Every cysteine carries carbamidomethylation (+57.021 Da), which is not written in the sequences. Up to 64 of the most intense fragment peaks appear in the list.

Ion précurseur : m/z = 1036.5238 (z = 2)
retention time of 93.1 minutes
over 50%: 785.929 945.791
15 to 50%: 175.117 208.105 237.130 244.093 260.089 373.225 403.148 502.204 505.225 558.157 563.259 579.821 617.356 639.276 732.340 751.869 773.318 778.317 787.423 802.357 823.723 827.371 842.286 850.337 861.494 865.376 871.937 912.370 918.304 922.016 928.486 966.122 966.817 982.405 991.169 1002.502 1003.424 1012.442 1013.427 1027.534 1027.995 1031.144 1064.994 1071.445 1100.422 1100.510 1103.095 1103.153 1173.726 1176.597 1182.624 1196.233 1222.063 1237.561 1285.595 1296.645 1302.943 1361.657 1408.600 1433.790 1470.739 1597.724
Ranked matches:
1. TDADVHGDTISVNLQALFR (fairly high, 85%)
Elemental formula: C89H142N26O31
Precursor mass error: -0.2 ppm
Intensity explained: 19%
Species: Haloferax mediterranei
Precursor neutral mass: 2071.033 Da
Termini: one end was not made by the enzyme
Fragment matches: 175.117: y1+; 861.494: y7+; 1433.790: y13+; 785.929: y14++; 928.486: y17++; 403.148: b4+; 639.276: b6+; 912.370: b9+; 1027.534: precursor-H2O++

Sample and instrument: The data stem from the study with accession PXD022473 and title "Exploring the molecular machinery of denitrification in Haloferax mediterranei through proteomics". Material from Haloferax mediterranei ATCC 33500 was analysed. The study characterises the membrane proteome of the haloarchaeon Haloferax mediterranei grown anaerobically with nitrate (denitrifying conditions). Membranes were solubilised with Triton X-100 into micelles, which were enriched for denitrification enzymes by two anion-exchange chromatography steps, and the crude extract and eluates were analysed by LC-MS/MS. Recorded for this sample: strain: R-4 (ATCC 33500); material: membrane fraction (detergent micelles); genotype: wild type; treatment: anaerobic with 50 mM nitrate (denitrifying); time: 6 days anaerobic incubation; medium: 20% salt water with 0.5% yeast extract; extract: Triton X-100 solubilised membrane proteins; method: reversed-phase peptide LC, positive ESI QTOF, Auto MS/MS. The protein sample was treated with trypsin for digestion. The experiment used CID for fragmentation.